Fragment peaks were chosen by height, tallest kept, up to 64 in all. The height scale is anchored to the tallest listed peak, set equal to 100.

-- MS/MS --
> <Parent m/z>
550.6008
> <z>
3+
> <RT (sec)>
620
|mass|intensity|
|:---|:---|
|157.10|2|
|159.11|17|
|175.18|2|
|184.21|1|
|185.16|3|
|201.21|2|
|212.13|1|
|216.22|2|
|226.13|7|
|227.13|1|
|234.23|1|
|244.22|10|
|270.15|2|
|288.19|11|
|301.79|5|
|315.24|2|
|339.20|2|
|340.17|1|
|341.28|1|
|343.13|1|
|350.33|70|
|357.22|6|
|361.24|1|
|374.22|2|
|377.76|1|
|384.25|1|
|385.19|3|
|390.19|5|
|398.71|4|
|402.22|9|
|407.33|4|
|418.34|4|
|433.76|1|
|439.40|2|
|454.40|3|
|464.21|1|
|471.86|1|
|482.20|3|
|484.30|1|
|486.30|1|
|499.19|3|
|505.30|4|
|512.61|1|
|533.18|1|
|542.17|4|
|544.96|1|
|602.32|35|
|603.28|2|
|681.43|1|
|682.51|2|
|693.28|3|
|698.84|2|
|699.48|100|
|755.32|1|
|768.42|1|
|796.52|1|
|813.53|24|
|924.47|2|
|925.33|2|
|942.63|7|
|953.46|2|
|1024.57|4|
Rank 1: ASWEQPADGPELPPR
How sure: 55%
Peak annotations: y1-H2O 157.10, y3²⁺ 185.16, b6²⁺ 350.33, y7-H2O²⁺ 374.22, y4 482.20, b5 602.32, b5 M+1 603.28, b6 699.48, b9 942.63

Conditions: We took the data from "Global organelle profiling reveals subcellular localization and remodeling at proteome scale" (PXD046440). Organisms in this study: Homo sapiens and Human coronavirus OC43. Recorded for this sample: strain: HEK293; material: cells. The peptides result from digestion with trypsin. Acquisition: HCD on Orbitrap Fusion Lumos. Fragments were measured at unit resolution, so match them within 0.5 m/z.